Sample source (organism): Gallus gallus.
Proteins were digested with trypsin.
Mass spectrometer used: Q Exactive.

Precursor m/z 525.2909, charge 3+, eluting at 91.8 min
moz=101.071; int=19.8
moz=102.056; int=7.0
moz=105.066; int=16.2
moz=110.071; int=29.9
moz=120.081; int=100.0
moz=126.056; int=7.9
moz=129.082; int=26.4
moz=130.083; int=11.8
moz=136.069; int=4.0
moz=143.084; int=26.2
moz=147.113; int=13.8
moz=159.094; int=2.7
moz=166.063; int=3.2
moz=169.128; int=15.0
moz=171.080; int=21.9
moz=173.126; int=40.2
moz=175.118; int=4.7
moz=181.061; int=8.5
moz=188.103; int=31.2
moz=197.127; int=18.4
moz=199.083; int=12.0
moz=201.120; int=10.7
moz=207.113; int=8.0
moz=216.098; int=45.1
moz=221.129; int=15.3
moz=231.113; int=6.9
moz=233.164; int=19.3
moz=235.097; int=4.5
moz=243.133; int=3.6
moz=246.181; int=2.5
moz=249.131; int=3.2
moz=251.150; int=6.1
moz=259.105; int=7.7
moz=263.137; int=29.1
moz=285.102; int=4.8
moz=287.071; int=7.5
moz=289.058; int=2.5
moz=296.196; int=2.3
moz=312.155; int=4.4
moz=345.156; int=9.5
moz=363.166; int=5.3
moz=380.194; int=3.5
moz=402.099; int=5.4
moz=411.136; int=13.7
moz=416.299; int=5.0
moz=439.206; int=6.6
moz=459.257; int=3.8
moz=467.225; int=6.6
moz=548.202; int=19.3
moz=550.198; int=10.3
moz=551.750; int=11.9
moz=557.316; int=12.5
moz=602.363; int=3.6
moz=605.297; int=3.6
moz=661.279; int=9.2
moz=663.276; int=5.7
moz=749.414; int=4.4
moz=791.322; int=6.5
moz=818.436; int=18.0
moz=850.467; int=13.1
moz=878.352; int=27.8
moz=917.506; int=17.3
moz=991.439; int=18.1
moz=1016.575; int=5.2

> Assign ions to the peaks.
175.118 (y(1) +R), 416.299 (y(3) +KL), 602.363 (y(5) +AD), 818.436 (y(7) +SE), 917.506 (y(8) +V), 459.257 (y(8)++), 1016.575 (y(9) +V), 557.316 (y(10)++ +P), 233.164 (a(2)), 296.196 (int. PVV), 102.056 (immonium E), 120.081 (immonium F)

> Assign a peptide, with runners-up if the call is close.
FLEAPVVSEADKLR
Probability: 99%

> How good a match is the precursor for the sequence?
A theoretical m/z of 525.2910 puts the error at -0.2 ppm.

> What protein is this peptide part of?
Aminopeptidase Ey (ANPEP, O57579), residues 819 to 832 (other genes whose proteins hold it: 1).